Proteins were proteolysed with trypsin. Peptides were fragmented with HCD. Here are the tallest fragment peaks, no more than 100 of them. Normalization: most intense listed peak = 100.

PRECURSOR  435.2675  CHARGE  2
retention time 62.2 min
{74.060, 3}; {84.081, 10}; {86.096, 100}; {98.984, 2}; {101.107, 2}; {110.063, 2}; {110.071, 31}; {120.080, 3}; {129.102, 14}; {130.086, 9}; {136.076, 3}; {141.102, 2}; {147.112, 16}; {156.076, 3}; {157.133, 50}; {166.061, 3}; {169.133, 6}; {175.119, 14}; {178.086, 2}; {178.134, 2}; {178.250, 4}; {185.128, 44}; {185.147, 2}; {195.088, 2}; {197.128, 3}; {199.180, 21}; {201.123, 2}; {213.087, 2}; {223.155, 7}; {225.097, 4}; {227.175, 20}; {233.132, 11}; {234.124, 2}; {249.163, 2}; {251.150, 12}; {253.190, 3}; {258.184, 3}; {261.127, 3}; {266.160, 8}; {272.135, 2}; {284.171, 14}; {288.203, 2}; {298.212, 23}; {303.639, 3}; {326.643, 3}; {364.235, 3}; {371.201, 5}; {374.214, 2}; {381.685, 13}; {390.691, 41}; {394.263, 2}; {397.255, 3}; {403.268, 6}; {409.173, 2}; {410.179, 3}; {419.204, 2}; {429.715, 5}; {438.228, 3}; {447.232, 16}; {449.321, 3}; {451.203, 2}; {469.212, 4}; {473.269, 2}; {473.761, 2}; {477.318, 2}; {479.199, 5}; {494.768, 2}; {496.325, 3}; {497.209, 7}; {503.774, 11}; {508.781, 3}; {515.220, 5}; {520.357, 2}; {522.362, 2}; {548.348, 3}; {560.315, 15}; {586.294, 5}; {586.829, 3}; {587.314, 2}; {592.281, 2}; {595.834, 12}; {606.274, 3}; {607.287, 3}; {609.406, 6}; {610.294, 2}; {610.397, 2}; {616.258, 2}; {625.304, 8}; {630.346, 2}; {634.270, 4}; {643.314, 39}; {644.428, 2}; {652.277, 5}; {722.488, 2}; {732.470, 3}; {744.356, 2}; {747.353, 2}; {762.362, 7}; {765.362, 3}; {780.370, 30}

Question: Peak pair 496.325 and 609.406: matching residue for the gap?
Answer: The match is leucine or isoleucine (L/I): gap 113.081, residue mass 113.084.

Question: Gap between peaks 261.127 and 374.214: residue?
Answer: The step is 113.087; leucine or isoleucine (L/I) has residue mass 113.084 and matches it.

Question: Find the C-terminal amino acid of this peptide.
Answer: K, that is, lysine.

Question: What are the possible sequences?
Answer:
  M[Oxidation]LIVLHK (confidence 99%)

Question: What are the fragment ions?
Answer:
84.081	K-NH3 immonium
86.096	L/I immonium
101.107	K immonium
110.071	H immonium
129.102	y1-H2O
130.086	y1-NH3
147.112	y1
197.128	b2-CH4SO
233.132	a2
261.127	b2
266.160	y2-H2O
284.171	y2
374.214	b3
397.255	y3
403.268	p-CH4SO++
496.325	y4
522.362	b5-CH4SO
609.406	y5
722.488	y6
Another precursor seems to contribute: LALLLHGSQSHK, charge 3, m/z 435.25; its peaks: b2 185.128, b3 298.212, y3 371.201, y5 586.294, y6 643.314, y7 780.370